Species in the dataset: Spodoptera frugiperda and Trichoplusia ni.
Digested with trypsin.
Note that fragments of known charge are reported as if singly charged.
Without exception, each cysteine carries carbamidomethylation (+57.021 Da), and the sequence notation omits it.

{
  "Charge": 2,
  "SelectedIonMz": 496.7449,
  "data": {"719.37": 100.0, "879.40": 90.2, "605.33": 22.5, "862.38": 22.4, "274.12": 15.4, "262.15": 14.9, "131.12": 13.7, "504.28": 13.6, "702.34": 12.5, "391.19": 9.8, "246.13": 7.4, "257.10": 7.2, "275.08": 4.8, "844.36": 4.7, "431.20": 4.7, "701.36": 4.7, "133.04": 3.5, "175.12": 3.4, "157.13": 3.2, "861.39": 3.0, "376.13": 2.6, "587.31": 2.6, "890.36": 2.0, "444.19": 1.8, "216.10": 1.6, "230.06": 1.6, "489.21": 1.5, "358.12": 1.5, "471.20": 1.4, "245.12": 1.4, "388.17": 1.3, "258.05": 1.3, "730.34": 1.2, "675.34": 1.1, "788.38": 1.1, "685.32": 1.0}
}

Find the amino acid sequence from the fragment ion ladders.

The neutral mass is 991.475 Da for the 2+ precursor at m/z 496.7449.

For the y series, read from the C-terminus and start from water plus a proton (19.018):
y1 175.12: +156.10 = R
y2 262.15: +87.03 = S
y3 391.19: +129.04 = E
y4 504.28: +113.09 = L/I
y5 605.33: +101.05 = T
y6 719.37: +114.04 = N
y7 879.40: +160.03 = C(+57.02)
Last y -> MH+ (whole peptide): 113.08 = L/I

b ions in order from the N-terminus, measured from a proton (1.007):
b2 274.12: +273.11 = a gap that may be C(+57.02) + L/I, or S + W (this step gives no order)
b3 388.17: +114.05 = N
b4 489.21: +101.04 = T

Peptide match ICNTLESR; calc. mass 991.476 Da. The masses do not tell L from I, so that choice is not read from the ladders.

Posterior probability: 0.99
Peak assignments: 175.12 y1; 262.15 y2; 391.19 y3; 504.28 y4; 605.33 y5; 719.37 y6; 879.40 y7; 274.12 b2; 388.17 b3; 489.21 b4; 245.12 y2-NH3; 587.31 y5-H2O; 701.36 y6-H2O; 702.34 y6-NH3; 861.39 y7-H2O; 862.38 y7-NH3; 431.20 y7-H2O²⁺; 471.20 b4-H2O; 246.13 a2; 216.10 internal NT; 275.08 internal CN; 358.12 internal CNT-H2O; 376.13 internal CNT; 133.04 immonium C(cam)